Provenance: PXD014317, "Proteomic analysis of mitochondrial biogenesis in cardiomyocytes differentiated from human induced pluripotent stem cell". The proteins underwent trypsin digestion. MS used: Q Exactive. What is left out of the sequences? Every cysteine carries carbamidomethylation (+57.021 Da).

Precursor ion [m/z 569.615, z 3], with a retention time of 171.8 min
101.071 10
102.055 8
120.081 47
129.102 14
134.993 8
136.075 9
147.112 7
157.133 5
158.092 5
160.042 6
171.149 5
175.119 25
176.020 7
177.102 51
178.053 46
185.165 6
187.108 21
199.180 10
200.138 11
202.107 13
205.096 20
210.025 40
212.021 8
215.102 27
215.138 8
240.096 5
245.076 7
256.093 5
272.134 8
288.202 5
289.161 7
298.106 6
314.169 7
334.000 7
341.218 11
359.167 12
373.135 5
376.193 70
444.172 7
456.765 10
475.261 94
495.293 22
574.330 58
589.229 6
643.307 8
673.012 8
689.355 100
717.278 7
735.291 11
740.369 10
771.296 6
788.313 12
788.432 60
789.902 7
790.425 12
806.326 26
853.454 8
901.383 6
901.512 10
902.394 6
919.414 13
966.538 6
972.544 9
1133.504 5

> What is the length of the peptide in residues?
16 residues.

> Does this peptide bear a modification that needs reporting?
No, nothing to report.

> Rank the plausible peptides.
GFGTDEQAIVDVVSNR (0.99)

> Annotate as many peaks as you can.
689.355 → y_6
475.261 → y_4
376.193 → y_3
574.330 → y_5
177.102 → a_2
120.081 → imm. F
215.102 → VD internal
806.326 → b_8
175.119 → y_1
187.108 → VS internal
205.096 → b_2
919.414 → b_9
788.313 → b_8-H2O
359.167 → y_3-NH3
735.291 → b_7
101.071 → imm. Q
901.512 → y_8
972.544 → y_9
102.055 → imm. E
272.134 → y_2-NH3
289.161 → y_2
314.169 → VDV internal
444.172 → DEQA internal
717.278 → b_7-H2O
245.076 → DE internal
902.394 → b_9-NH3
589.229 → b_6-H2O
158.092 → y_1-NH3
373.135 → DEQ internal
1133.504 → b_11

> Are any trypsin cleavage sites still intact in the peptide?
None were missed.

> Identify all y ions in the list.
y1, y2, y3, y4, y5, y6, y8 and y9.

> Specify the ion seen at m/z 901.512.
The peak at m/z 901.512 belongs to y_8, i.e. the last 8 residues (IVDVVSNR), charge 1+.

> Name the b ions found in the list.
b2, b7, b8, b9 and b11.